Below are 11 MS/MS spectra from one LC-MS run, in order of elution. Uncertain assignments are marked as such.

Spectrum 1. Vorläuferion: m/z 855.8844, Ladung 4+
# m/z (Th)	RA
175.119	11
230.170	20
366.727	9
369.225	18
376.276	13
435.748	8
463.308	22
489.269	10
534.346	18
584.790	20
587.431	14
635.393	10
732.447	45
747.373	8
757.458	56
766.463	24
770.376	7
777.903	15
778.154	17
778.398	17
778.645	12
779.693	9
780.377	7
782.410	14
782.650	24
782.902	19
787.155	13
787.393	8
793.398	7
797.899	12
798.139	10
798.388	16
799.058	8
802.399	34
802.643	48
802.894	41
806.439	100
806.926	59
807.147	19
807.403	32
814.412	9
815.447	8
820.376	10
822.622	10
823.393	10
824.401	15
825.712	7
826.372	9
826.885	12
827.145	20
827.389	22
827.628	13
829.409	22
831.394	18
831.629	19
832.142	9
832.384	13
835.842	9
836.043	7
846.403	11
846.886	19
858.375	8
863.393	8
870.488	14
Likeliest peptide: [TMT6plex]-C[Carbamidomethyl]VPQDNRS[Phospho]PHRS[Phospho]PVQSAESS[Phospho]PTASK[TMT6plex]
Certainty: 50%
Alternative assignments: [TMT6plex]-C[Carbamidomethyl]VPQDNRS[Phospho]PHRS[Phospho]PVQS[Phospho]AESSPTASK[TMT6plex] (confidence 20%); [TMT6plex]-C[Carbamidomethyl]VPQDNRS[Phospho]PHRS[Phospho]PVQSAES[Phospho]SPTASK[TMT6plex] (confidence 10%); something unlisted (confidence 20%)
The site of the modification is ambiguous.
Neutral mass: 3419.508 Da
Peak annotations for the first candidate: 376.28 = y1 +K[TMT6plex]; 463.31 = y2 +S; 534.35 = y3 +A; 635.39 = y4 +T; 732.45 = y5 +P; 366.73 = y5^2; 489.27 = b2 +[TMT6plex]-C[Carbamidomethyl]V; 829.41 = b5 +PQD; 584.79 = b8-98^2; 820.38 = b11-17^2; 863.39 = b12-98^2; 831.39 = precursor-98^4; 230.17 = cleaved tag

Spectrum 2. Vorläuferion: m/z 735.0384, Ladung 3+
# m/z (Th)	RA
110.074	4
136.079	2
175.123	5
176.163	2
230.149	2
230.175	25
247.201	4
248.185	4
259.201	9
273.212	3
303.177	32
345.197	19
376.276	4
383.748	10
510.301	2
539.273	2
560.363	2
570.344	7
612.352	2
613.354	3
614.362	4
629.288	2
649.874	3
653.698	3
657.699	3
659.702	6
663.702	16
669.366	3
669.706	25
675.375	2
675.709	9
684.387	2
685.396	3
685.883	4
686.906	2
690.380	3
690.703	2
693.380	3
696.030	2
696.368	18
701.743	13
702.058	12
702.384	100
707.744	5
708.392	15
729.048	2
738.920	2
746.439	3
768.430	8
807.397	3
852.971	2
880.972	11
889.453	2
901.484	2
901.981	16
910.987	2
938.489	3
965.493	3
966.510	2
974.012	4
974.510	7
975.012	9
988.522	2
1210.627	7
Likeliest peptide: [TMT6plex]-N[Deamidated]GHGAAS[Phospho]AAGLK[TMT6plex]GPGDQR
Certainty: 75%
Alternative assignments: something unlisted (confidence 25%)
Neutral mass: 2202.093 Da
Peak annotations: 303.18 = y2 +QR; 629.29 = y6; 614.36 = y10^2; 649.87 = y11^2 +A; 345.20 = b1 +[TMT6plex]-N[Deamidated]; 539.27 = b3 +GH; 684.39 = y12-98^2; 880.97 = y17-98^2; 807.40 = b7-98; 738.92 = b12-98^2; 901.98 = b16-98^2; 702.38 = precursor-98^3; 729.05 = precursor-18^3

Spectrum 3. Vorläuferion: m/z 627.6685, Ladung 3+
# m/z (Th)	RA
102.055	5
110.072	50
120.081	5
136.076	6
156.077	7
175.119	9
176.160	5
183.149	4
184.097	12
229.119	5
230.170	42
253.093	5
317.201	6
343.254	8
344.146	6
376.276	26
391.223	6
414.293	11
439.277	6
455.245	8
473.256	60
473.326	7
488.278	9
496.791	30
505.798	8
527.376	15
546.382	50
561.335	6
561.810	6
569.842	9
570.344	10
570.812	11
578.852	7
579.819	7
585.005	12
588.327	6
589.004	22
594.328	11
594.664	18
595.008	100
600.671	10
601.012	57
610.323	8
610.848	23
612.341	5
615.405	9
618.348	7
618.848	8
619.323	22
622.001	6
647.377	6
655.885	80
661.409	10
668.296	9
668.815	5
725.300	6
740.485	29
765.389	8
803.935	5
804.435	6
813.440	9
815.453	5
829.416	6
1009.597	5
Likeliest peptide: [TMT6plex]-SSS[Phospho]PGPIERN[Deamidated]GLK[TMT6plex]
Certainty: 70%
Alternative assignments: something unlisted (confidence 30%)
Neutral mass: 1879.984 Da
Peak annotations: 376.28 = y1 +K[TMT6plex]; 546.38 = y3 +GL; 661.41 = y4 +N[Deamidated]; 578.85 = y8^2; 655.89 = y10^2 +PG; 317.20 = b1 +[TMT6plex]-S; 668.30 = b4 +SS[Phospho]P; 725.30 = b5 +G; 569.84 = y8-18^2; 570.34 = y8-17^2; 647.38 = y10-17^2; 473.26 = b3-98; 561.81 = b9-98^2; 619.32 = b10-98^2; 595.01 = precursor-98^3; 622.00 = precursor-17^3; 102.06 = immonium E; 230.17 = cleaved tag

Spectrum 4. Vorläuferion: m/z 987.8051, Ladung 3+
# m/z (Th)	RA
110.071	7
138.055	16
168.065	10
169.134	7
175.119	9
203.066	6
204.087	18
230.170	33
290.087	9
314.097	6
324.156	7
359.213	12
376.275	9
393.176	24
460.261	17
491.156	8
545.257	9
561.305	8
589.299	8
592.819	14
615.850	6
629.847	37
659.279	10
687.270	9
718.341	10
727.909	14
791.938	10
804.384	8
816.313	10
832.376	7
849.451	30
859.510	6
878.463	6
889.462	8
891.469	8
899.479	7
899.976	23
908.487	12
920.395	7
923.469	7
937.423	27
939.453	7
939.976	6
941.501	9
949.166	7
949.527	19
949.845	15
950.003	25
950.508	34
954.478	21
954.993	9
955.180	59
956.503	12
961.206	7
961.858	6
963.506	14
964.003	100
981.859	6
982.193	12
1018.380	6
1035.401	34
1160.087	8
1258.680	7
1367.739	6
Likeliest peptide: [TMT6plex]-ETPSC[Carbamidomethyl]PK[TMT6plex]PVQDTQPPES[Phospho]PVENS
Certainty: 90%
PTMs: a TMT 6/10/11-plex tag on the N-terminus, carbamidomethylation on C5, a TMT 6/10/11-plex tag on K7 and phosphorylation on S17; Neutral mass: 2960.393 Da; Termini: one end was not made by the enzyme; Residues whose order the peaks leave open: P3-K7, P8-V9, P14-S17, P18-S22
Peak annotations: 545.26 = y5; 1035.40 = y9; 359.21 = b1 +[TMT6plex]-E; 460.26 = b2 +T; 1258.68 = b7; 629.85 = b7^2; 727.91 = b9^2 +PV; 791.94 = b10^2 +Q; 849.45 = b11^2 +D; 899.98 = b12^2 +T; 964.00 = b13^2 +Q; 203.07 = y2-17; 937.42 = y9-98; 1018.38 = y9-17; 891.47 = b12-17^2; 954.99 = b13-18^2; 1160.09 = b17-98^2; 324.16 = internal-PPE; 491.16 = internal-PPES[Phospho]; 687.27 = internal-PPES[Phospho]PV; 230.17 = cleaved tag

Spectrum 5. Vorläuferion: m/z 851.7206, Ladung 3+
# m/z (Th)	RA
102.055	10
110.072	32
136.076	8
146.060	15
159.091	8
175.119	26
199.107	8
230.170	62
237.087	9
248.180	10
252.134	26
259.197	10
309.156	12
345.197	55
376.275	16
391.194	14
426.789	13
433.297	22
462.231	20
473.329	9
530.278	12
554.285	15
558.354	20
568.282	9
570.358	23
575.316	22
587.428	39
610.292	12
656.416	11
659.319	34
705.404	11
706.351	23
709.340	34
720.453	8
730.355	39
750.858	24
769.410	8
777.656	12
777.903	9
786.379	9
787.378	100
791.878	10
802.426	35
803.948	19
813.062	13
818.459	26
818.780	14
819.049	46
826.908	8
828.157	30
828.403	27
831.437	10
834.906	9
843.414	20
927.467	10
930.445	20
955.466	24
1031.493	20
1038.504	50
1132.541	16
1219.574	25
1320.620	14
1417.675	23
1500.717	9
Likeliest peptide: [TMT6plex]-N[Deamidated]GQEAGPAT[Phospho]PTSTTSHMLASER
Certainty: 90%
PTMs: a TMT 6/10/11-plex tag on the N-terminus, deamidation on N1 and phosphorylation on T9; Neutral mass: 2552.140 Da; Residues whose order the peaks leave open: G2-Q3, P7-A8, S20-E21
Peak annotations: 175.12 = y1 +R; 391.19 = y3 +SE; 462.23 = y4 +A; 575.32 = y5 +L; 706.35 = y6 +M; 843.41 = y7 +H; 930.45 = y8 +S; 1031.49 = y9 +T; 1132.54 = y10 +T; 1219.57 = y11 +S; 610.29 = y11^2; 1320.62 = y12 +T; 1417.68 = y13 +P; 709.34 = y13^2; 345.20 = b1 +[TMT6plex]-N[Deamidated]; 530.28 = b3 +GQ; 659.32 = b4 +E; 730.36 = b5 +A; 787.38 = b6 +G; 955.47 = b8 +PA; 1500.72 = y14-98; 750.86 = y14-98^2; 786.38 = y15-98^2; 834.91 = y16-98^2; 1038.50 = b9-98; 927.47 = a8; 199.11 = internal-PT; 102.06 = immonium E; 110.07 = immonium H; 230.17 = cleaved tag

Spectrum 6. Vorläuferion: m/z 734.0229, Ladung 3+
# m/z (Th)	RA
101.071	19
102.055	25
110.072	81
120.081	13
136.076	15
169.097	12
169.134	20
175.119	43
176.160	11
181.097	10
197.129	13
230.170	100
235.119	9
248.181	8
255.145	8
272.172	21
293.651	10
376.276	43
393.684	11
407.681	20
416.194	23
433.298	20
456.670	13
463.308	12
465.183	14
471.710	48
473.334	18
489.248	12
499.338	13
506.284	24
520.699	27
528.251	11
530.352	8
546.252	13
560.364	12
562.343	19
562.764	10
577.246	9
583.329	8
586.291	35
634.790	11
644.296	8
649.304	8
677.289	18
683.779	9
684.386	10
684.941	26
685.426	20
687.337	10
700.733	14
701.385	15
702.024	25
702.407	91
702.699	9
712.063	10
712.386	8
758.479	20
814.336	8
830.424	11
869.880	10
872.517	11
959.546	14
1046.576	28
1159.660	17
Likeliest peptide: [TMT6plex]-S[Phospho]C[Carbamidomethyl]SMHQLSSGIPVPHPR selected as M+1
Certainty: 75%
Alternative assignments: [TMT6plex]-SC[Carbamidomethyl]S[Phospho]MHQLSSGIPVPHPR selected as M+1 (confidence 20%)
The site of the modification is ambiguous.
Neutral mass: 2199.047 Da (M+1 peak)
Peak annotations for the first candidate: 175.12 = y1 +R; 272.17 = y2 +P; 506.28 = y4 +PH; 702.41 = y6 +PV; 872.52 = y8 +GI; 959.55 = y9 +S; 1046.58 = y10 +S; 1159.66 = y11 +L; 456.67 = b5^2; 520.70 = b6^2 +Q; 577.25 = b7^2 +L; 255.15 = y2-17; 546.25 = b3-98; 677.29 = b4-98; 407.68 = b5-98^2; 471.71 = b6-98^2; 528.25 = b7-98^2; 683.78 = b10-18^2; 169.13 = internal-PV-28; 197.13 = internal-PV; 235.12 = internal-PH; 101.07 = immonium Q; 110.07 = immonium H; 230.17 = cleaved tag

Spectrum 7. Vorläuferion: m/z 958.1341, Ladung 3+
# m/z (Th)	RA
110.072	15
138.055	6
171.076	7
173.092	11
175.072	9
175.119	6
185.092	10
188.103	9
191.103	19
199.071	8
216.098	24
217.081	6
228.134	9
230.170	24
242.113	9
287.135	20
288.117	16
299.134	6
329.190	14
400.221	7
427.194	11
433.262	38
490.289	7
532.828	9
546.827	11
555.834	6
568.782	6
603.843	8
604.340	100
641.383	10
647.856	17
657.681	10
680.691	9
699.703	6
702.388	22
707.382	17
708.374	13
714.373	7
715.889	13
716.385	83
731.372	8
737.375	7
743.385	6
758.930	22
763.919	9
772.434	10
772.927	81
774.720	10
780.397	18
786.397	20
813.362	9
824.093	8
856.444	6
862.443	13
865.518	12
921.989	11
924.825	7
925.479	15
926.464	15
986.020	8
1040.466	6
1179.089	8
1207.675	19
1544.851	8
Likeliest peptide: [TMT6plex]-YK[TMT6plex]DNLN[Deamidated]SHLPS[Phospho]NQSTSELNTA
Certainty: 90%
PTMs: a TMT 6/10/11-plex tag on the N-terminus, a TMT 6/10/11-plex tag on K2, deamidation on N6 and phosphorylation on S11; Neutral mass: 2871.380 Da; Residues whose order the peaks leave open: Y1-D3, P10-N19, T20-A21
Peak annotations: 191.10 = y2 +TA; 865.52 = b3 +[TMT6plex]-YK[TMT6plex]D; 433.26 = b3^2; 490.29 = b4^2 +N; 546.83 = b5^2 +L; 1207.68 = b6 +N[Deamidated]; 604.34 = b6^2; 647.86 = b7^2 +S; 716.39 = b8^2 +H; 1544.85 = b9 +L; 772.93 = b9^2; 173.09 = y2-18; 287.14 = y3-18; 288.12 = y3-17; 400.22 = y4-18; 707.38 = b8-18^2; 763.92 = b9-18^2; 1179.09 = b17-98^2; 925.48 = precursor-98^3; 188.10 = internal-QS-28; 199.07 = internal-SE-18; 216.10 = internal-QS; 217.08 = internal-SE; 228.13 = internal-NL; 110.07 = immonium H; 230.17 = cleaved tag

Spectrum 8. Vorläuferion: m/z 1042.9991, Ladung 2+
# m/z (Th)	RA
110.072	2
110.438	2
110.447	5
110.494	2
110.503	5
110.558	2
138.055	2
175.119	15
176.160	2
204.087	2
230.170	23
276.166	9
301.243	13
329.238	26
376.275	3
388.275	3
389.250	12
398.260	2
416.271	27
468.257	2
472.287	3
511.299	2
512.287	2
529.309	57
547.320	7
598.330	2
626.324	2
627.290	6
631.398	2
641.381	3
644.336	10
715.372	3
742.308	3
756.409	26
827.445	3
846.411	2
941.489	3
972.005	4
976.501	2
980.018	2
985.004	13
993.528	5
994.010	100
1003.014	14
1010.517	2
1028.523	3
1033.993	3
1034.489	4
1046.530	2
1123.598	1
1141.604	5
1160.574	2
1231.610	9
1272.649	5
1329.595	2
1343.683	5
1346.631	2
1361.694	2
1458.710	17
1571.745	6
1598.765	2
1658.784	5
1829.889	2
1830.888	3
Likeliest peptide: [TMT6plex]-VSPQDANSLMAN[Deamidated]GT[Phospho]LTR
Certainty: 90%
PTMs: a TMT 6/10/11-plex tag on the N-terminus, deamidation on N12 and phosphorylation on T14; Neutral mass: 2083.984 Da; Residues whose order the peaks leave open: P3-Q4, G13-T14
Peak annotations: 175.12 = y1 +R; 276.17 = y2 +T; 389.25 = y3 +L; 627.29 = y5 +GT[Phospho]; 742.31 = y6 +N[Deamidated]; 1329.60 = y12; 329.24 = b1 +[TMT6plex]-V; 416.27 = b2 +S; 641.38 = b4 +PQ; 756.41 = b5 +D; 827.45 = b6 +A; 941.49 = b7 +N; 1028.52 = b8 +S; 1141.60 = b9 +L; 1272.65 = b10 +M; 1343.68 = b11 +A; 1458.71 = b12 +N[Deamidated]; 472.29 = y4-98; 529.31 = y5-98; 644.34 = y6-98; 715.37 = y7-98; 846.41 = y8-98; 1046.53 = y10-98; 1160.57 = y11-98; 1231.61 = y12-98; 1346.63 = y13-98; 1571.75 = y15-98; 1658.78 = y16-98; 398.26 = b2-18; 1010.52 = b8-18; 1123.60 = b9-18; 1598.77 = b14-98; 301.24 = a1; 388.28 = a2; 994.01 = precursor-98^2; 1033.99 = precursor-18^2; 1034.49 = precursor-17^2; 230.17 = cleaved tag

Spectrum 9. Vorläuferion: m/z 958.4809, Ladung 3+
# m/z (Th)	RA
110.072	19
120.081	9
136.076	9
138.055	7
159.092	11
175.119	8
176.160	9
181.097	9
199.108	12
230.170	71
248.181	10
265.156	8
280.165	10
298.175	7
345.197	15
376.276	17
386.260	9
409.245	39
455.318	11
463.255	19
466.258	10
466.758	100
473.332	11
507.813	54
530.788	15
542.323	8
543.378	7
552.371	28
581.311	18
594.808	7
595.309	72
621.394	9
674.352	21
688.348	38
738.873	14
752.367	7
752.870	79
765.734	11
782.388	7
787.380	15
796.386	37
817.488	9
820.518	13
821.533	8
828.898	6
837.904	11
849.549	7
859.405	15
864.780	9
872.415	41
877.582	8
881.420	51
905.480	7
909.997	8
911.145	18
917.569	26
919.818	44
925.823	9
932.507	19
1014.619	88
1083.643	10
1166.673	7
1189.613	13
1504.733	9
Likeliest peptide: [TMT6plex]-DK[TMT6plex]DDQEWESTS[Phospho]PPK[TMT6plex]PTVF
Certainty: 70%
Alternative assignments: [TMT6plex]-DK[TMT6plex]DDQEWES[Phospho]TSPPK[TMT6plex]PTVF (confidence 25%); [TMT6plex]-DK[TMT6plex]DDQEWEST[Phospho]SPPK[TMT6plex]PTVF (confidence 5%)
The site of the modification is ambiguous.
Neutral mass: 2872.421 Da
Peak annotations for the first candidate: 265.16 = y2 +VF; 463.26 = y4 +PT; 820.52 = y5 +K[TMT6plex]; 917.57 = y6 +P; 1014.62 = y7 +P; 507.81 = y7^2; 345.20 = b1 +[TMT6plex]-D; 817.49 = b3 +K[TMT6plex]D; 409.25 = b3^2; 932.51 = b4 +D; 466.76 = b4^2; 530.79 = b5^2 +Q; 1189.61 = b6 +E; 595.31 = b6^2; 688.35 = b7^2 +W; 1504.73 = b8 +E; 752.87 = b8^2; 796.39 = b9^2 +S; 1083.64 = y8-98; 542.32 = y8-98^2; 787.38 = b9-18^2; 837.90 = b10-18^2; 881.42 = b11-98^2; 925.82 = precursor-98^3; 181.10 = internal-PT-18; 199.11 = internal-PT; 280.17 = internal-PTV-18; 298.18 = internal-PTV; 455.32 = internal-PK[TMT6plex]; 552.37 = internal-PPK[TMT6plex]; 120.08 = immonium F; 159.09 = immonium W; 230.17 = cleaved tag

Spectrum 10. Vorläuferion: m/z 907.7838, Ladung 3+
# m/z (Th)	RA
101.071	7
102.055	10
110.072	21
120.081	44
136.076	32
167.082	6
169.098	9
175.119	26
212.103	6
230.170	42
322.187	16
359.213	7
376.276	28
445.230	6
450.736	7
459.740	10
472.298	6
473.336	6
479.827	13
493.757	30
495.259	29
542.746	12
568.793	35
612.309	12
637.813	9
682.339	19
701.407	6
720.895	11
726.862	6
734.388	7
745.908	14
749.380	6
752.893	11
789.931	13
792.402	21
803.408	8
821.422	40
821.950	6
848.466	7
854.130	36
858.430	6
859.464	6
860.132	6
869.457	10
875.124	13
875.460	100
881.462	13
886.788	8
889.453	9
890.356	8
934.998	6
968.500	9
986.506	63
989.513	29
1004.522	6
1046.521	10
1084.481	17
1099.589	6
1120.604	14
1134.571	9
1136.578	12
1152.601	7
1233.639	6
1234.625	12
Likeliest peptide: [TMT6plex]-VSSSSGSPAFSSAAALPPGS[Phospho]YASLGR selected as M+1
Certainty: 55%
Alternative assignments: [TMT6plex]-VSSSSGSPAFSSAAALPPGSYAS[Phospho]LGR selected as M+1 (confidence 35%)
The site of the modification is ambiguous.
Neutral mass: 2720.330 Da (M+1 peak)
Peak annotations for the first candidate: 175.12 = y1 +R; 1084.48 = y10; 542.75 = y10^2; 734.39 = b6; 821.42 = b7 +S; 989.51 = b9 +PA; 1136.58 = b10 +F; 792.40 = y8-98; 889.45 = y9-98; 445.23 = y9-98^2; 986.51 = y10-98; 493.76 = y10-98^2; 1099.59 = y11-98; 803.41 = b7-18; 120.08 = immonium F; 136.08 = immonium Y; 230.17 = cleaved tag

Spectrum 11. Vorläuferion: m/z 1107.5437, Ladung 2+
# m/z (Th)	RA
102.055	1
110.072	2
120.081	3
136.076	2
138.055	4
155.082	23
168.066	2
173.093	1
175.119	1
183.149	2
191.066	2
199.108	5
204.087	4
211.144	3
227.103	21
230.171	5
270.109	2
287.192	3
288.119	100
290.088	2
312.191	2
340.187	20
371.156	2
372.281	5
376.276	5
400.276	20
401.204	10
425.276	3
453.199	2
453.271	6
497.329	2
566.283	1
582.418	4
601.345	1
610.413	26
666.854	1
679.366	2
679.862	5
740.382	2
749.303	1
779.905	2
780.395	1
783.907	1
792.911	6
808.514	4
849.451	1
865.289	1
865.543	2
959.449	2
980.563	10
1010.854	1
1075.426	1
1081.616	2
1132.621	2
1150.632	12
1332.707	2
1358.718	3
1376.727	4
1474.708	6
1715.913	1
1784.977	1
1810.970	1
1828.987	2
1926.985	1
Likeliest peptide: [TMT6plex]-GIPLPTGDTS[Phospho]PEPELLPGD
Certainty: 99%
PTMs: a TMT 6/10/11-plex tag on the N-terminus and phosphorylation on S10; Neutral mass: 2213.073 Da; Termini: one end was not made by the enzyme; Residues whose order the peaks leave open: P5-T6, S10-E12, P13-L15, G18-D19
Peak annotations: 191.07 = y2 +GD; 288.12 = y3 +P; 401.20 = y4 +L; 740.38 = y7 +PEL; 287.19 = b1 +[TMT6plex]-G; 400.28 = b2 +I; 497.33 = b3 +P; 610.41 = b4 +L; 808.51 = b6 +PT; 865.54 = b7 +G; 980.56 = b8 +D; 1081.62 = b9 +T; 1474.71 = b12 +S[Phospho]PE; 1926.99 = b16; 270.11 = y3-18; 1150.63 = b10-98; 1376.73 = b12-98; 1715.91 = b15-98; 1828.99 = b16-98; 372.28 = a2; 582.42 = a4; 155.08 = internal-PG; 183.15 = internal-IP-28; 199.11 = internal-PT; 211.14 = internal-IP; 227.10 = internal-PE; 312.19 = internal-LPT; 340.19 = internal-PEL; 371.16 = internal-PTGD; 453.20 = internal-PEPE; 453.27 = internal-PELL; 566.28 = internal-PEPEL; 679.37 = internal-PEPELL; 102.06 = immonium E; 230.17 = cleaved tag

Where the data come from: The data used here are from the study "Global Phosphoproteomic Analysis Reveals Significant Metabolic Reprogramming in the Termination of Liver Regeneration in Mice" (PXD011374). The sample was prepared from Mus musculus. The study maps protein phosphorylation in mouse liver at day 5 after partial hepatectomy, the termination phase of liver regeneration. It compares this with control liver. Samples were TMT-labelled and pooled, fractionated by high-pH reverse-phase chromatography, and phosphopeptides were enriched before LC-MS/MS. Liver lysed in 8 M urea, reduced, alkylated and trypsin-digested. Peptides TMT-labelled and pooled, fractionated by high-pH reverse-phase HPLC into 12 fractions, IMAC phosphopeptide enrichment, then LC-MS/MS on a Q Exactive Plus. Sample details: material: liver; extract: phosphopeptides (IMAC enrichment). The enzyme used for digestion was trypsin. For these measurements the instrument was Q Exactive Plus and fragmentation was done by HCD.